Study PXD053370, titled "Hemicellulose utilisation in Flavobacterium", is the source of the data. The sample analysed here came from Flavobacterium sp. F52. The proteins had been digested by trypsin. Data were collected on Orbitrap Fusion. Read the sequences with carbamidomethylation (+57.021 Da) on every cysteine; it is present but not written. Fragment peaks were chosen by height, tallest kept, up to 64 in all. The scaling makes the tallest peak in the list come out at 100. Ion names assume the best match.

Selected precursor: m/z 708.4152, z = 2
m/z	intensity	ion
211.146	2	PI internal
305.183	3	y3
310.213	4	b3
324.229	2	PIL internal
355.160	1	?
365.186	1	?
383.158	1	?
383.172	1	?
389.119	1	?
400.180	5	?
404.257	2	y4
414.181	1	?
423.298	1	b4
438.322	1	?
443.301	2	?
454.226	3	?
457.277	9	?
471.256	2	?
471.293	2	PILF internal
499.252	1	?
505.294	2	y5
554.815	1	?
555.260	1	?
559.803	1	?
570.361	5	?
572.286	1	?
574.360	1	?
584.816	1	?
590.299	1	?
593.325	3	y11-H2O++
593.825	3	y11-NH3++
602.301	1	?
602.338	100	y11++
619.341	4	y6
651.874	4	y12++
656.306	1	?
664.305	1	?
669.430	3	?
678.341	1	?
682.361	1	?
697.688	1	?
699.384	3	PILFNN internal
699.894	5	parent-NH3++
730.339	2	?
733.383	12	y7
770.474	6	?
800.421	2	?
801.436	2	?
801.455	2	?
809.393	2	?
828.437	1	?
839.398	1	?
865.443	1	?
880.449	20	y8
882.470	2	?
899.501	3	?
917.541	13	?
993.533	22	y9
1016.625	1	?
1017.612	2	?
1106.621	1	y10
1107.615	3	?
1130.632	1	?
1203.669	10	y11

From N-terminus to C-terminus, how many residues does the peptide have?
13 amino acid residues.

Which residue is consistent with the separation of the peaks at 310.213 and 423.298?
Spacing 113.085 -> leucine or isoleucine (L/I), residue mass 113.084.

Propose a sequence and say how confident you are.
#1 IVPILFNNTVTGK, 0.99

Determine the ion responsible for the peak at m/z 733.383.
The peak at m/z 733.383 is y7: the last 7 residues (NNTVTGK), charge 1+.